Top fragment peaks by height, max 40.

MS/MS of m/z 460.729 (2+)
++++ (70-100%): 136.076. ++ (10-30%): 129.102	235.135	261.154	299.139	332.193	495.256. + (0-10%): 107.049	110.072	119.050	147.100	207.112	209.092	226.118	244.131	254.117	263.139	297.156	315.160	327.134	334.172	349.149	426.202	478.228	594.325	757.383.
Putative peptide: YYVYANK
Reliability: firm
Next best: none close
Mods: none | Molecular formula: C45H61N9O12 | Theoretical neutral mass: 919.4440 Da | Bonds covered: 5 of 6 | Measured neutral mass: 919.443 Da | Stretches of unproven order: N6-K7
Labelled peaks: 129.10 is y_1-H2O, 136.08 is Y immonium, 244.13 is y_2-NH3, 261.15 is y_2, 263.14 is int(YV), 299.14 is a_2, 327.13 is b_2, 332.19 is y_3, 349.15 is int(YAN), 426.20 is b_3, 478.23 is y_4-NH3, 495.26 is y_4, 594.33 is y_5, 757.38 is y_6

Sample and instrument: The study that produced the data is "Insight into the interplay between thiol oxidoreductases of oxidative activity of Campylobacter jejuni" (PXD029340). Taxon: Campylobacter jejuni subsp. jejuni 81116. Conditions of this sample: strain: 81116; genome: CP000814; material: cells; extract: periplasmic proteins (osmotic shock, TCA precipitation); medium: BHI with 5% fetal bovine serum; time: 16-18 h; setting: microaerobic, 37 °C. Digestion enzyme: trypsin. Spectra were acquired on Q Exactive.